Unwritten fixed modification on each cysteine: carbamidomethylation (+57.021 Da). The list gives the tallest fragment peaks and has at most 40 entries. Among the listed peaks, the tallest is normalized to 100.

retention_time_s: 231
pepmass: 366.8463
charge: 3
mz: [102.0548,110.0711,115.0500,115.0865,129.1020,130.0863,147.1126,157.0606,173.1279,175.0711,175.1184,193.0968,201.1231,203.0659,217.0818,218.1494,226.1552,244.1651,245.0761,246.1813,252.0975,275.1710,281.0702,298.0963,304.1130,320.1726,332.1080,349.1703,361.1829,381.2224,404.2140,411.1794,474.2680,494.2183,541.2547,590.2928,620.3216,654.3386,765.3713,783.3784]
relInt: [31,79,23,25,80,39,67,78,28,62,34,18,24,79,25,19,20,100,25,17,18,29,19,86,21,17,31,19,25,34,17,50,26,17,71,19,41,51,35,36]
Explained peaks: 147.11 [y1]; 244.17 [y2]; 381.22 [y3]; 541.25 [y4]; 654.34 [y5]; 783.38 [y6]; 201.12 [b2]; 129.10 [y1-H2O]; 130.09 [y1-NH3]; 226.16 [y2-H2O]; 765.37 [y6-H2O]; 173.13 [a2]; 332.11 [SDE internal]; 411.18 [LCH internal]; 102.05 [E immonium]; 110.07 [H immonium]
What it could be: {"ISDELCHPK": "99%"}
Modified residues: only the fixed ones | Calculated mass: 1097.5175 Da | Precursor mass error: -0.4 ppm | Share of listed intensity explained: 51% | Cleavages seen: 7 of 8 | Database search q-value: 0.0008 | Precursor neutral mass: 1097.517 Da

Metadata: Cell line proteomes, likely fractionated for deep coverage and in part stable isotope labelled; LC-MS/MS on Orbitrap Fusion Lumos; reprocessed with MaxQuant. Proteins were proteolysed with trypsin. Measurements were performed with Orbitrap Fusion Lumos as the instrument.